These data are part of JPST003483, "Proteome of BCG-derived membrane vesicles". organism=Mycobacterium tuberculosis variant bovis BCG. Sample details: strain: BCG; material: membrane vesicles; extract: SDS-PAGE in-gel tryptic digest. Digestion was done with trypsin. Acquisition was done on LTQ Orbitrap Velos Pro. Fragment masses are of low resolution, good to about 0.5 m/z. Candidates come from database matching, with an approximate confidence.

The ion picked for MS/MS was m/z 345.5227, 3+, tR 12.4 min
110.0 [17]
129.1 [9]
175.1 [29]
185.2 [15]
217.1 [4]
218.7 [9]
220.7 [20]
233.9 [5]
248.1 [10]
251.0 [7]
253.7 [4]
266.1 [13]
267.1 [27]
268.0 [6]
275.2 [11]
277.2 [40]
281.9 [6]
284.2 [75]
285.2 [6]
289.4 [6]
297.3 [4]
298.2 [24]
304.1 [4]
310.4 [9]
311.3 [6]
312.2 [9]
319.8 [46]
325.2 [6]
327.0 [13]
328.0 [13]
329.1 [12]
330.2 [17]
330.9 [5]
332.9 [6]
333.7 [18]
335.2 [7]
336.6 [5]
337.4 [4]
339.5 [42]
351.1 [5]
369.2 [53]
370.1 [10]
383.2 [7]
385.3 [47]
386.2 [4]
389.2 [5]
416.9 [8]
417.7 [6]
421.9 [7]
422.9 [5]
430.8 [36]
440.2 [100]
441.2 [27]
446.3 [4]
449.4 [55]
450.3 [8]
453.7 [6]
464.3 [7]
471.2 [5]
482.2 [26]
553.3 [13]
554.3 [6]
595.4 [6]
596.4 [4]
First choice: HKSEIAH(+57.02)R, probability 90%
Modifications: carbamidomethylation on H7
Molecular formula: C43H71N17O13
Calculated monoisotopic mass: 1033.5417 Da
Precursor error: +4.4 ppm
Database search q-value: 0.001
Measured neutral mass: 1033.546 Da
Annotated peaks:
  440.2 y3
  449.4 y7++
  369.2 y2
  385.3 y6++
  339.5 precursor-H2O+++
  277.2 y4++
  430.8 b7++
  175.1 y1
  441.2 y3 isotope
  482.2 b4
  298.2 b5++
  220.7 y3++
  333.7 b6++
  110.0 imm H
  185.2 y2++ or y4+++
  553.3 y4
  266.1 b2
  248.1 b2-H2O
  370.1 y2 isotope
  595.4 b5
  554.3 y4 isotope